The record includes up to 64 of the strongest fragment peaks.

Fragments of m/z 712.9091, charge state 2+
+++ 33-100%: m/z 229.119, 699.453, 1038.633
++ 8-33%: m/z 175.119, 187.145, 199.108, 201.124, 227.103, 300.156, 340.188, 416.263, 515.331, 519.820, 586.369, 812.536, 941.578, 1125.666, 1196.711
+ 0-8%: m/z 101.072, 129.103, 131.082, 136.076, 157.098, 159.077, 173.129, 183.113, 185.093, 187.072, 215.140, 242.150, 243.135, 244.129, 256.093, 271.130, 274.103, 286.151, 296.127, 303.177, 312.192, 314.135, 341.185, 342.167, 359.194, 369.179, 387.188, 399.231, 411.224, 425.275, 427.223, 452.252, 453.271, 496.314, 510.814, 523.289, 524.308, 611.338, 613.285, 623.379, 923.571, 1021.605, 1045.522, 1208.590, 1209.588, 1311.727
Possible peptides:
  LDASPEILAVLQR [secure, 99%]
Modified residues: none | Matched intensity: 88% | Bonds covered: 12 of 12 | From protein: Phosphomannomutase (FUG_LOCUS425964, A0A2H3HBP2) | Residues: 34-46 | Protein's organism: Gibberella zeae | Residues the ladder does not order: none
Matched peaks:
101.072 → immonium Q
131.082 → int AS-CO
157.098 → int SP-CO
159.077 → int AS
175.119 → y1
185.093 → int SP
187.072 → int DA
199.108 → int PE-CO
201.124 → a2
215.140 → int EI-CO
227.103 → int PE
229.119 → b2
242.150 → int LQ
243.135 → int EI
256.093 → int DAS-H2O
274.103 → int DAS
286.151 → y2-NH3
296.127 → int SPE-H2O
300.156 → b3
303.177 → y2
314.135 → int SPE
340.188 → int PEI
359.194 → a4
369.179 → b4-H2O
387.188 → b4
416.263 → y3
427.223 → int SPEI
453.271 → int PEIL
510.814 → y9-H2O++
515.331 → y4
519.820 → y9++
524.308 → int PEILA
586.369 → y5
613.285 → b6
623.379 → int PEILAV
699.453 → y6
812.536 → y7
923.571 → y8-H2O
941.578 → y8
1021.605 → y9-NH3
1038.633 → y9
1125.666 → y10
1196.711 → y11
1311.727 → y12

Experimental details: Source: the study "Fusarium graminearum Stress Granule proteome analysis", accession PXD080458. Organism of origin: Fusarium graminearum. The sample: extract: stress granule-enriched fraction. Proteolysis was carried out with trypsin. Spectra were acquired on Q Exactive.